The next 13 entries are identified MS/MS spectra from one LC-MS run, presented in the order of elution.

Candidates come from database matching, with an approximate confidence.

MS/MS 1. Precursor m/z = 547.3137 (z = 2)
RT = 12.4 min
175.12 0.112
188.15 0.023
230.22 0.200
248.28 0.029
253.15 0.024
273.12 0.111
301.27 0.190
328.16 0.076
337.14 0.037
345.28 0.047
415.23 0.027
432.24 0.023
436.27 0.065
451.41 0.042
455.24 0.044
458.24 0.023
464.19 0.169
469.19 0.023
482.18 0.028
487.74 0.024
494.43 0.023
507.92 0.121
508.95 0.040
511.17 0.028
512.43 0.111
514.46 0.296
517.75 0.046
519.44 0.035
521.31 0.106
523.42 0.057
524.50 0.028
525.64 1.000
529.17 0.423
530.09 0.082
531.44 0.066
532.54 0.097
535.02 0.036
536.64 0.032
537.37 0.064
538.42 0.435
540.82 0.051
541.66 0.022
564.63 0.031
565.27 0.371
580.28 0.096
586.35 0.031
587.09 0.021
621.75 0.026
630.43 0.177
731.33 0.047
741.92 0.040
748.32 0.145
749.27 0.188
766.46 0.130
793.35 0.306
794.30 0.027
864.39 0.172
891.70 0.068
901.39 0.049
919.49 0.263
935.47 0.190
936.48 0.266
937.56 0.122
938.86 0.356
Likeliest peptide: [TMT6plex]-AYTPSK[Acetyl]R (high, 99%)
Modifications: a TMT 6/10/11-plex tag on the N-terminus and acetylation on K6 | Monoisotopic mass: 1092.6130 Da | Protein: PH-interacting protein (PHIP, Q8WWQ0) | Residues whose order the peaks leave open: none
Fragment assignments:
175.12  y1
273.12  a1
301.27  b1
328.16  y2-17
345.28  y2
415.23  y3-17
432.24  y3
436.27  a2
464.19  b2
511.17  y4-18
529.17  y4
530.09  y4 iso1
537.37  a3
538.42  p-18^2
565.27  b3
630.43  y5
731.33  b5-18
749.27  b5
793.35  y6
794.30  y6 iso1
901.39  b6-18
919.49  b6

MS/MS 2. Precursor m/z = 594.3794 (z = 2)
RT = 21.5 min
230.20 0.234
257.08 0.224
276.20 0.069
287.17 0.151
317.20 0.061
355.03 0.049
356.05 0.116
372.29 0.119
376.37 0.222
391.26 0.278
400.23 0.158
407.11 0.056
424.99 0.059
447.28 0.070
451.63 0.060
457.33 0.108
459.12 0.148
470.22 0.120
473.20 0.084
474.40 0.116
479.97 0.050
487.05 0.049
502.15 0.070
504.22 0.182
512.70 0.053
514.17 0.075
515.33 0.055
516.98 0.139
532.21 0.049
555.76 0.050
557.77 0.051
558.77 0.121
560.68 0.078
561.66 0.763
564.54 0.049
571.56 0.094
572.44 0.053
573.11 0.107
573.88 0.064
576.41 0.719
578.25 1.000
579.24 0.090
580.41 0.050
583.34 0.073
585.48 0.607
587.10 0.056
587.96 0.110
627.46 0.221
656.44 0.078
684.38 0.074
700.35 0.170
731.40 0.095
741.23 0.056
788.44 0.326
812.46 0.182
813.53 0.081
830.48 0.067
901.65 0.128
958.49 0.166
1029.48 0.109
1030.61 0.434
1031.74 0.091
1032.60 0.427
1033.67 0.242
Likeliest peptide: [TMT6plex]-GLGK[Acetyl]GGAK[TMT6plex] (high, 99%)
Modifications: a TMT 6/10/11-plex tag on the N-terminus, acetylation on K4 and a TMT 6/10/11-plex tag on K8 | Monoisotopic mass: 1186.7440 Da | Residues whose order the peaks leave open: none
Fragment assignments:
287.17  b1
372.29  a2
376.37  y1
400.23  b2
447.28  y2
457.33  b3
504.22  y3
561.66  y4
585.48  p-18^2
627.46  b4
656.44  a5
684.38  b5
731.40  y5
741.23  b6
788.44  y6
812.46  b7
813.53  b7 iso1
901.65  y7

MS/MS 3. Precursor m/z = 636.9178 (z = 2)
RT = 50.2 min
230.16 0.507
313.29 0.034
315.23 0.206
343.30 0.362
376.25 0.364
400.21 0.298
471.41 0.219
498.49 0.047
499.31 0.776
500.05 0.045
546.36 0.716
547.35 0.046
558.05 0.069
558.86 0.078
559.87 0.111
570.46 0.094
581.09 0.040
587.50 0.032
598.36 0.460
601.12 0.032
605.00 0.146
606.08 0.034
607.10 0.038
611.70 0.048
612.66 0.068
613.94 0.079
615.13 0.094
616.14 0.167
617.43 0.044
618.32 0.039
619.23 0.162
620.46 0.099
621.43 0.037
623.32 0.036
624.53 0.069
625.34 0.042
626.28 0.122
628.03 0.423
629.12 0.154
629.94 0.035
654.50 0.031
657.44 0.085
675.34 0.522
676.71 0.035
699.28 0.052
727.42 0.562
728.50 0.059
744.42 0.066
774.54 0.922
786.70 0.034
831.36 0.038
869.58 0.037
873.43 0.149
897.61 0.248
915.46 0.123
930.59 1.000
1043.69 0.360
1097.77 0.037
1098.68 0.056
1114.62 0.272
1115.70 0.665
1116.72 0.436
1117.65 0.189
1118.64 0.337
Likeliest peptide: [TMT6plex]-LGVVEK[Acetyl]K[TMT6plex] (high, 99%)
Modifications: a TMT 6/10/11-plex tag on the N-terminus, acetylation on K6 and a TMT 6/10/11-plex tag on K7 | Monoisotopic mass: 1271.8219 Da | Protein: Dihydroxyacetone phosphate acyltransferase (GNPAT, O15228) | Residues whose order the peaks leave open: none
Fragment assignments:
315.23  a1
343.30  b1
376.25  y1
400.21  b2
471.41  a3
499.31  b3
546.36  y2
547.35  y2 iso1
598.36  b4
628.03  p-18^2
657.44  y3-18
675.34  y3
727.42  b5
728.50  b5 iso1
774.54  y4
869.58  a6
873.43  y5
897.61  b6
930.59  y6

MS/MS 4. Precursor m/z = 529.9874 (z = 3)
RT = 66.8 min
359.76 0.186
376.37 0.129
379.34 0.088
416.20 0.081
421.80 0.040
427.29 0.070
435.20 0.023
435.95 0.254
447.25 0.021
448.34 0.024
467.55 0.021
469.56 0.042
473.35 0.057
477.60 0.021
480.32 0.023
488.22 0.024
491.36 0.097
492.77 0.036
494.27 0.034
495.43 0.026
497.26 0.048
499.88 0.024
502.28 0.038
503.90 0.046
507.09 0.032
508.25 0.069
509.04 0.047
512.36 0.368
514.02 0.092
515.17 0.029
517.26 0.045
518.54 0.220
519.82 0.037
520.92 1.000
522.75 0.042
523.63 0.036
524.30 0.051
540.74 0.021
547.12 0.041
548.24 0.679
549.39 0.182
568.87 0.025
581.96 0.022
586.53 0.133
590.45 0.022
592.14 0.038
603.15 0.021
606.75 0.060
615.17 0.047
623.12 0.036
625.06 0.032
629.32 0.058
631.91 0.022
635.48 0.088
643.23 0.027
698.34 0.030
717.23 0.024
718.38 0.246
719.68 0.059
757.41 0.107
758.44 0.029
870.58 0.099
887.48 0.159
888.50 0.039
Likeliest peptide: [TMT6plex]-SVLNNLK[Acetyl]GDK[TMT6plex] (high, 99%)
Modifications: a TMT 6/10/11-plex tag on the N-terminus, acetylation on K7 and a TMT 6/10/11-plex tag on K10 | Monoisotopic mass: 1586.9398 Da | Protein: General transcription factor IIE subunit 1 (GTF2E1, P29083) | Residues whose order the peaks leave open: S1-N5
Fragment assignments:
359.76  y4^2
376.37  y1
379.34  b5^2
416.20  b2 or y5^2
435.95  b6^2
491.36  y2
520.92  b7^2
548.24  y3
718.38  y4
757.41  b5
758.44  b5 iso1
870.58  b6

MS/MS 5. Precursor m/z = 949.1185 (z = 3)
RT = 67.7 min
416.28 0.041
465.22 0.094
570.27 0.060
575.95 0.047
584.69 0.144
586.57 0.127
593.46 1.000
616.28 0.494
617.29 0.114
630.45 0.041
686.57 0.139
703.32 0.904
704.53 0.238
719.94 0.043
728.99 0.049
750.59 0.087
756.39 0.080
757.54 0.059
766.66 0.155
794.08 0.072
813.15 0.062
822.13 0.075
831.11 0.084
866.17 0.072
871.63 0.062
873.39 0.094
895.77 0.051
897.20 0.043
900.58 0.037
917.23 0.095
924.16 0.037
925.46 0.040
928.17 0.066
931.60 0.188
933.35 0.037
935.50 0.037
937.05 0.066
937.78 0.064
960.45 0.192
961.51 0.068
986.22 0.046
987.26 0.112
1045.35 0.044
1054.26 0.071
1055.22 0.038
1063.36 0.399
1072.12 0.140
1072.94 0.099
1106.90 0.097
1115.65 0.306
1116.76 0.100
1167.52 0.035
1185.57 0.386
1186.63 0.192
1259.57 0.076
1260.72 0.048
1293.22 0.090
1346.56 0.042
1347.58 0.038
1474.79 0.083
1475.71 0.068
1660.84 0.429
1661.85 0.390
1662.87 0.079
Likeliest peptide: [TMT6plex]-WGLGLDDEGSSQGEPQSK[Acetyl]SPQESR (high, 99%)
Modifications: a TMT 6/10/11-plex tag on the N-terminus and acetylation on K18 | Monoisotopic mass: 2844.3365 Da | Protein: CREB-binding protein (CREBBP, Q92793) | Residues whose order the peaks leave open: G2-L5, D6-E8, G9-S10, P15-Q16, P20-R24
Fragment assignments:
416.28  b1
593.46  y10^2
616.28  y5
617.29  y5 iso1
686.57  y12^2
703.32  y6
750.59  y13^2
756.39  b5
766.66  b13^2
794.08  y14^2
831.11  b14^2
866.17  y16^2
873.39  y7
960.45  y8
961.51  y8 iso1
987.26  b17^2
1045.35  y19^2
1072.12  b18^2
1115.65  b19^2
1167.52  y10-18
1185.57  y10
1186.63  y10 iso1
1259.57  b10
1260.72  b10 iso1
1346.56  b11
1347.58  b11 iso1
1474.79  b12
1475.71  b12 iso1
1660.84  b14
1661.85  b14 iso1

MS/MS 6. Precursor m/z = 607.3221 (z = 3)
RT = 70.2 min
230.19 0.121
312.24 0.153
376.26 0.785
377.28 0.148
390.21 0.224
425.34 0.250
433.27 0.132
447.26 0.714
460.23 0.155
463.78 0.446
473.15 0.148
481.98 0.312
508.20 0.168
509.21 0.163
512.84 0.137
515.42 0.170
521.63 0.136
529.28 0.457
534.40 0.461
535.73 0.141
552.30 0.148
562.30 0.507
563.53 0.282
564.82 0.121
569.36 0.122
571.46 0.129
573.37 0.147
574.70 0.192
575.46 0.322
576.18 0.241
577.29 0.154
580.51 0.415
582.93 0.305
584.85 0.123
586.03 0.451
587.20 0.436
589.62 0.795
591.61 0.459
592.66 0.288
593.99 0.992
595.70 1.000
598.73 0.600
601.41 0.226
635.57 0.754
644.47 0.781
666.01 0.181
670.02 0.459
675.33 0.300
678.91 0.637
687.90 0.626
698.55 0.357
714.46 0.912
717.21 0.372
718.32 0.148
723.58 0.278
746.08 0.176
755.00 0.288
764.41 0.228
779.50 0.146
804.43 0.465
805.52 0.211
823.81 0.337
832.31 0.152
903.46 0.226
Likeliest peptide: [TMT6plex]-ETPC[Carbamidomethyl]WIEIHLHR (high, 99%)
Modifications: a TMT 6/10/11-plex tag on the N-terminus and carbamidomethylation on C4 | Monoisotopic mass: 1818.9402 Da | Protein: Mothers against decapentaplegic homolog 4 (SMAD4, Q13485) | Residues whose order the peaks leave open: E1-T2, P3-C4
Fragment assignments:
312.24  y2
425.34  y3
460.23  b2
529.28  a3
552.30  y8^2
562.30  y4
573.37  b7^2
601.41  p-18^3
675.33  y5
698.55  b9^2
717.21  b4
718.32  b4 iso1
746.08  b10-18^2
755.00  b10^2
804.43  y6
805.52  y6 iso1
823.81  b11^2
903.46  b5

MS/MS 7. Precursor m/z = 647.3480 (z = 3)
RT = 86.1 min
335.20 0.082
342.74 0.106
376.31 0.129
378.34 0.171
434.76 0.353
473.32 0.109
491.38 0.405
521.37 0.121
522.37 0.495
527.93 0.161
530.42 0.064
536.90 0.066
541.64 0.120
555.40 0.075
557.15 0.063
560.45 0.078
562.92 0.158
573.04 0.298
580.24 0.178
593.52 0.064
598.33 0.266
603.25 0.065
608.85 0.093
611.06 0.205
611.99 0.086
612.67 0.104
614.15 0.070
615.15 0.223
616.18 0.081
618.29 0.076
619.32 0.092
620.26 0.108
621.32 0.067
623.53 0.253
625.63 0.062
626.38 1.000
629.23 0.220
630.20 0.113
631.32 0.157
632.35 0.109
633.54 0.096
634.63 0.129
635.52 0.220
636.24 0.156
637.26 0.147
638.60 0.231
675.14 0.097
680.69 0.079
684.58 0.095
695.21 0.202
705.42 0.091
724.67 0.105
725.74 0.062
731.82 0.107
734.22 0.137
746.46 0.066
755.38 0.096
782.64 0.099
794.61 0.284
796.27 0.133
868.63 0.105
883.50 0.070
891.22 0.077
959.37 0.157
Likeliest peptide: [TMT6plex]-AAAK[Acetyl]AALIYTC[Carbamidomethyl]TVC[Carbamidomethyl]R (high, 99%)
Modifications: a TMT 6/10/11-plex tag on the N-terminus, acetylation on K4, carbamidomethylation on C11 and carbamidomethylation on C14 | Monoisotopic mass: 1939.0222 Da | Protein: Zinc finger protein 706 (ZNF706, Q9Y5V0) | Residues whose order the peaks leave open: A1-A5, C11-V13
Fragment assignments:
335.20  y2
342.74  b5^2
378.34  b6^2
434.76  b7^2
491.38  b8^2
536.90  y8^2
573.04  b9^2
593.52  y9^2
623.53  b10^2
695.21  y5
755.38  b6
796.27  y6
868.63  b7
883.50  b14^2
959.37  y7

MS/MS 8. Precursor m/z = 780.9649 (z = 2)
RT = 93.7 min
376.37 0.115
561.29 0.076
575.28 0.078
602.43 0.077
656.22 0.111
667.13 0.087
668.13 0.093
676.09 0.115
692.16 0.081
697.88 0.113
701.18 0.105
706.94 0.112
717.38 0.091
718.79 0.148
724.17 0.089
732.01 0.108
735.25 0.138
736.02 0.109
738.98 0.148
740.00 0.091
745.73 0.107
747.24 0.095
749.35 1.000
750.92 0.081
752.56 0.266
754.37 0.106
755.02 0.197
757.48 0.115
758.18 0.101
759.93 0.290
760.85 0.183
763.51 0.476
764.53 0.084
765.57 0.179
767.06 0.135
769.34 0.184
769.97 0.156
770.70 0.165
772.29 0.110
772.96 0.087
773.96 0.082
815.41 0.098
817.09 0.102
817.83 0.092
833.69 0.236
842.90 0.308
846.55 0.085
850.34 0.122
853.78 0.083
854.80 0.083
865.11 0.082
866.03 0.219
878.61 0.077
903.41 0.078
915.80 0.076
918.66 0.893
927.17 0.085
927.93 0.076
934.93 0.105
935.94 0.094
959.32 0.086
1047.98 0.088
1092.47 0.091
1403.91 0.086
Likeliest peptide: [TMT6plex]-AGDEK[TMT6plex]PEK[TMT6plex] (fairly high, 90%)
Modifications: a TMT 6/10/11-plex tag on the N-terminus, a TMT 6/10/11-plex tag on K5 and a TMT 6/10/11-plex tag on K8 | Monoisotopic mass: 1559.9128 Da | Protein: PEST proteolytic signal-containing nuclear protein (PCNP, Q8WW12) | Residues whose order the peaks leave open: A1-E7
Fragment assignments:
376.37  y1
772.29  p-18^2

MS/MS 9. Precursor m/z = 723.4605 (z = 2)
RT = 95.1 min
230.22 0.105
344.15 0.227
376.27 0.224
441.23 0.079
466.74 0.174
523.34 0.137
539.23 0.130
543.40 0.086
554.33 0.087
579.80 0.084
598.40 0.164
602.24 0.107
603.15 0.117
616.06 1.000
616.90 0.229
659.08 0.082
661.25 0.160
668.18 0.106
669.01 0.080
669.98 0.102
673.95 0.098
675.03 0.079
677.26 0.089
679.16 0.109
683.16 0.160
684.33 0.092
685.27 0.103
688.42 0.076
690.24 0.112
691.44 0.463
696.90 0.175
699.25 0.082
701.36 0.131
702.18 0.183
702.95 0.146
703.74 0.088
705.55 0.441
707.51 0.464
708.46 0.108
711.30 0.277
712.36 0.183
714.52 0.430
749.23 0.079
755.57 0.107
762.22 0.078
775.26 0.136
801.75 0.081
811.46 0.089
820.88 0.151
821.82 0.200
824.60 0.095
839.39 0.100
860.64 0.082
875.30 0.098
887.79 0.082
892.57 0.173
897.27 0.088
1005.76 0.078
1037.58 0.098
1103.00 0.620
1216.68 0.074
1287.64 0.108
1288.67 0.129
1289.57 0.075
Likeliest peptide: [TMT6plex]-NPIHAIGLLIR (high, 99%)
Modifications: a TMT 6/10/11-plex tag on the N-terminus | Monoisotopic mass: 1444.9081 Da | Protein: Nuclear pore complex protein Nup160 (NUP160, Q12769) | Residues whose order the peaks leave open: I6-R11
Fragment assignments:
344.15  b1
441.23  b2
554.33  b3
691.44  b4
714.52  p-18^2
755.57  y7
762.22  b5
892.57  y8
1005.76  y9
1103.00  y10

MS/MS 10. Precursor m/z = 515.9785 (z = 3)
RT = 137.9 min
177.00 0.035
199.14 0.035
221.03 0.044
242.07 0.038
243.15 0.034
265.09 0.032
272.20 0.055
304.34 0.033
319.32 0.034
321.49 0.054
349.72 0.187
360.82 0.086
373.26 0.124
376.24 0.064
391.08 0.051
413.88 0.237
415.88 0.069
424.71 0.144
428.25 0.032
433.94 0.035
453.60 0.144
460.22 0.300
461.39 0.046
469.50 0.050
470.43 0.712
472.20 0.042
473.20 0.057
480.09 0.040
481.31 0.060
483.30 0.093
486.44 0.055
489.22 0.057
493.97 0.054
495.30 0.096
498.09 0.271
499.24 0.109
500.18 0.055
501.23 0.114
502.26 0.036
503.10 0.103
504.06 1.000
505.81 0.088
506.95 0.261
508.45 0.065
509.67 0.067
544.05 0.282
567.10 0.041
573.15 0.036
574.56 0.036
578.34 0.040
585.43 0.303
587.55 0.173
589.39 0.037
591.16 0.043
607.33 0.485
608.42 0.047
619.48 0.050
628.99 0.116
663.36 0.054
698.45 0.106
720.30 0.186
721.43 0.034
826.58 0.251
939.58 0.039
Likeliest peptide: [TMT6plex]-ELLIQIFSTPR (high, 99%)
Modifications: a TMT 6/10/11-plex tag on the N-terminus | Monoisotopic mass: 1544.9129 Da | Protein: Ribosome biogenesis protein BRX1 homolog (BRIX1, Q8TDN6) | Residues whose order the peaks leave open: E1-L3, P10-R11
Fragment assignments:
272.20  y2
304.34  y5^2
349.72  b4^2
360.82  y6^2
373.26  y3
413.88  b5^2
424.71  y7^2
460.22  y4
470.43  b6^2
481.31  y8^2
544.05  b7^2
585.43  b3
587.55  b8^2
607.33  y5
608.42  y5 iso1
628.99  b9-18^2
698.45  b4
720.30  y6
721.43  y6 iso1
826.58  b5
939.58  b6

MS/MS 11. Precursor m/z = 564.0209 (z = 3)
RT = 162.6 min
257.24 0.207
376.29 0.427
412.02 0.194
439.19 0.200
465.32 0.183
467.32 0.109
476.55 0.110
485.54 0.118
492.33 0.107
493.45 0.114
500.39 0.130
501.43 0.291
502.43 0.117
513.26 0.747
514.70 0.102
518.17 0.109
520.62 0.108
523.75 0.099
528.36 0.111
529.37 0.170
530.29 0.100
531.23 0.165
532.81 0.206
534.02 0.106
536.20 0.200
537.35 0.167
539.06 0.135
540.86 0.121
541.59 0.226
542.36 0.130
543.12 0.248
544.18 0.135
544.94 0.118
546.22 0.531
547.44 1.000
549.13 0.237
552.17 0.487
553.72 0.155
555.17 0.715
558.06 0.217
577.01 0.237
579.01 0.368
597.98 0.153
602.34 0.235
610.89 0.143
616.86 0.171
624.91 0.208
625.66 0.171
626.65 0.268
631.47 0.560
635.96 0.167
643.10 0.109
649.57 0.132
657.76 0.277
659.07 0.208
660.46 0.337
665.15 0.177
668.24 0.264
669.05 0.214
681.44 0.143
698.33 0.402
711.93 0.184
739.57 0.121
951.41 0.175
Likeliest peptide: [TMT6plex]-LGLFYQLLHK[TMT6plex] (high, 99%)
Modifications: a TMT 6/10/11-plex tag on the N-terminus and a TMT 6/10/11-plex tag on K10 | Monoisotopic mass: 1689.0383 Da | Protein: 2-hydroxyacyl-CoA lyase 2 (ILVBL, A1L0T0) | Residues whose order the peaks leave open: L1-F4, Y5-Q6
Fragment assignments:
376.29  y1
476.55  b6^2
513.26  y2
532.81  b7^2
660.46  b4
739.57  y4

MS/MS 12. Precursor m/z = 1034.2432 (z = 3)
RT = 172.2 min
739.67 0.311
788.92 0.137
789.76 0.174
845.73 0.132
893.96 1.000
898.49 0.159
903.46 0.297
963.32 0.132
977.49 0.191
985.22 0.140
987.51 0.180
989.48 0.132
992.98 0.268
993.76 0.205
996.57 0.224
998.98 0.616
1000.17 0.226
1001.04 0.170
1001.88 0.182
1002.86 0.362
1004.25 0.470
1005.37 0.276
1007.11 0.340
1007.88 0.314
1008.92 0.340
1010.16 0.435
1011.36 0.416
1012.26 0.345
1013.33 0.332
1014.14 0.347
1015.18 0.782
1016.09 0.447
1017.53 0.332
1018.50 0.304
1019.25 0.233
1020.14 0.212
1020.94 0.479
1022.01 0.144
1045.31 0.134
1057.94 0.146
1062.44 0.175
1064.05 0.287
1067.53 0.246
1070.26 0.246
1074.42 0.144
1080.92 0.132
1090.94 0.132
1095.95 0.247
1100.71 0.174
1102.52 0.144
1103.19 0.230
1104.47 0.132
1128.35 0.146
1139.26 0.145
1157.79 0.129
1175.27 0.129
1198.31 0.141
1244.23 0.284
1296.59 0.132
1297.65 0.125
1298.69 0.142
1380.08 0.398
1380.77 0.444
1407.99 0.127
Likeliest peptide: [TMT6plex]-IPGSAVLIFNVHVIDFHNPADVVEIR (fairly high, 90%)
Modifications: a TMT 6/10/11-plex tag on the N-terminus | Monoisotopic mass: 3099.7072 Da | Protein: Peptidyl-prolyl cis-trans isomerase FKBP10 (FKBP10, Q96AY3) | Residues whose order the peaks leave open: P2-F9, N10-H12, F16-H17, P19-R26
Fragment assignments:
739.67  b12^2
788.92  b13^2
845.73  b14^2
898.49  y8
987.51  y17^2
1045.31  b17^2
1296.59  y11
1297.65  y11 iso1
1380.08  y25^2

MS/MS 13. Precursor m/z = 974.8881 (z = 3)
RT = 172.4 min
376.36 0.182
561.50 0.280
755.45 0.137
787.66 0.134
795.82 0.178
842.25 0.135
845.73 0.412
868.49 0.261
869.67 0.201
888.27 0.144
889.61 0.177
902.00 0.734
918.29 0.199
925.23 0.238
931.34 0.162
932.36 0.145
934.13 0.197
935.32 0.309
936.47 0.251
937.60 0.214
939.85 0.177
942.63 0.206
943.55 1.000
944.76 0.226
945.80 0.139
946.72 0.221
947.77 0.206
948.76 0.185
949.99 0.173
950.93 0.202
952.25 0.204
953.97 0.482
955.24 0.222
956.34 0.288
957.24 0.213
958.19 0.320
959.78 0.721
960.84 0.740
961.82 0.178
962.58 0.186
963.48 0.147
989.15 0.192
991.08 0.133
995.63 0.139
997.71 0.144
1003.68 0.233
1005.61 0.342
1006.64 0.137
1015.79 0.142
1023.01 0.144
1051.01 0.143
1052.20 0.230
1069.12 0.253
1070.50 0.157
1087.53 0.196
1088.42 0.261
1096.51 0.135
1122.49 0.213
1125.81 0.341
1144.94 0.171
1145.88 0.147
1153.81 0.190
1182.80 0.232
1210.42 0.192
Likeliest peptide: [TMT6plex]-DLLLAIHPPNYIVLWNADTGTK[TMT6plex] (fairly high, 90%)
Modifications: a TMT 6/10/11-plex tag on the N-terminus and a TMT 6/10/11-plex tag on K22 | Monoisotopic mass: 2921.6421 Da | Protein: WD repeat-containing protein 11 (WDR11, Q9BZH6) | Residues whose order the peaks leave open: D1-A5, P8-L14, N16-D18, T19-T21
Fragment assignments:
376.36  y1
755.45  b5
868.49  b6
902.00  b14^2
935.32  y7
959.78  y15^2
1005.61  b7
1006.64  b7 iso1
1144.94  b18^2

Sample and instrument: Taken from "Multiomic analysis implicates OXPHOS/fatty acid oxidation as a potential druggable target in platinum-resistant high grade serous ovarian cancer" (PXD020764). The material is from Homo sapiens. Cell lysates digested, acetyl-lysine peptides enriched with an antibody, TMT-10plex labelled with a pooled bridge channel, analysed by LC-MS/MS on an Orbitrap Fusion. Sample details: material: cells; health: high grade serous ovarian cancer; extract: acetyl-lysine peptide enrichment (acetylome); multiplexed conditions: cell line pairs (platinum-sensitive and resistant), carboplatin 8 h, 24 h or vehicle, plus bridge channel. Peptides were produced with trypsin as the protease. MS/MS on Orbitrap Fusion, fragmentation by CID. Fragments were measured at unit resolution, so match them within 0.5 m/z.